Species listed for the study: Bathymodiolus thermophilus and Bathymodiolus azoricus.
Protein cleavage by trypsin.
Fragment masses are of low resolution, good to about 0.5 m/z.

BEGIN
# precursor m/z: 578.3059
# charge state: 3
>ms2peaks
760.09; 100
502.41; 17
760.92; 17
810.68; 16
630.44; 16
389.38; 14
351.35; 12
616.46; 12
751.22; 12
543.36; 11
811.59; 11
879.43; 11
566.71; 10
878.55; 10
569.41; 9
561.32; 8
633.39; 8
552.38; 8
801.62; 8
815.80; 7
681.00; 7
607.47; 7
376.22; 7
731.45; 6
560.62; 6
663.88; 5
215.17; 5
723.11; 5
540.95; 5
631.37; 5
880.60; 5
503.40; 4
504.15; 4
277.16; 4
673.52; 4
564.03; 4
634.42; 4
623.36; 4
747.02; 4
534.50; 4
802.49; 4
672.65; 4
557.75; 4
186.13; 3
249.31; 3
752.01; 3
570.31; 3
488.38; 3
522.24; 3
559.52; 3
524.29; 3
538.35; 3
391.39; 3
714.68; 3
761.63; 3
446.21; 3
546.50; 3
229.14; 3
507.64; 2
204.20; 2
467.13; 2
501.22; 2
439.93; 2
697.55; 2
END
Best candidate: ITGTDAKDETAQITIR (secure)
Theoretical neutral mass: 1731.9003 Da | Explained intensity: 51% | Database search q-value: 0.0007 | Order not fixed by the main ion series: A6-T10, T14-R16
Ion assignments: 215.17 = b2+, 351.35 = y6++, 389.38 = y3+, 488.38 = b5+, 502.41 = y4+, 503.40 = y4+ 13C, 543.36 = b11-H2O++, 616.46 = b12++, 623.36 = y11++, 630.44 = y5+, 631.37 = y5+ 13C, 681.00 = y12++, 731.45 = y13++, 751.22 = y14-H2O++, 760.09 = y14++, 810.68 = y15++